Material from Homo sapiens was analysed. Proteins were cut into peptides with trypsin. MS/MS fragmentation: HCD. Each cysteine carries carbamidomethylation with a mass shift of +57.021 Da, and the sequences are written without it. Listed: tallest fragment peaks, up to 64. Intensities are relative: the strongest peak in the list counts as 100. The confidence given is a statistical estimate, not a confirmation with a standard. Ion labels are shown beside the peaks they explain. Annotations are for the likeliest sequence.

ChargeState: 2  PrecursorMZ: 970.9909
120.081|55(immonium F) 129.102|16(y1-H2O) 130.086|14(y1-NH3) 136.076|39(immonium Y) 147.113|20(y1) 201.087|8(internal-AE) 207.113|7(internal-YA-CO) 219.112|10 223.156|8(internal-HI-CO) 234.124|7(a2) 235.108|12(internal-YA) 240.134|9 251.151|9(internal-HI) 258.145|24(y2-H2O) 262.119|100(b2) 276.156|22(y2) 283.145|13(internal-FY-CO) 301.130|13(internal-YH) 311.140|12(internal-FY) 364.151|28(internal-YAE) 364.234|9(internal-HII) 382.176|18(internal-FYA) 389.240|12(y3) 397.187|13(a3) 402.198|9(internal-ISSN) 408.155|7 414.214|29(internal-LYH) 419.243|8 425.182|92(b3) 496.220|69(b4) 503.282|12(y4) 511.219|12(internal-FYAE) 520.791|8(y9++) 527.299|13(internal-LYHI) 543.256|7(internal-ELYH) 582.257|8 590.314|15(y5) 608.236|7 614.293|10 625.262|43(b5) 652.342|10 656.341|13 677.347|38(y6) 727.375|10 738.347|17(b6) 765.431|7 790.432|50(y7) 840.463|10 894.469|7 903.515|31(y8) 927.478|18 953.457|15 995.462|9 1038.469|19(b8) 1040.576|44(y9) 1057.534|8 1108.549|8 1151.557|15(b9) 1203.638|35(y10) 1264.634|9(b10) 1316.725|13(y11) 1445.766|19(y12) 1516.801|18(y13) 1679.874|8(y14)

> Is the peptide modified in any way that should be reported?
Yes. Modification entry: carbamylation on the N-terminus.

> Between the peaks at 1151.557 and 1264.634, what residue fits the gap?
Observed 113.077, residue mass 113.084, matched to leucine or isoleucine (L/I).

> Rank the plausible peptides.
1. [+43.0058]-AFYAELYHIISSNLEK (prob. 99%)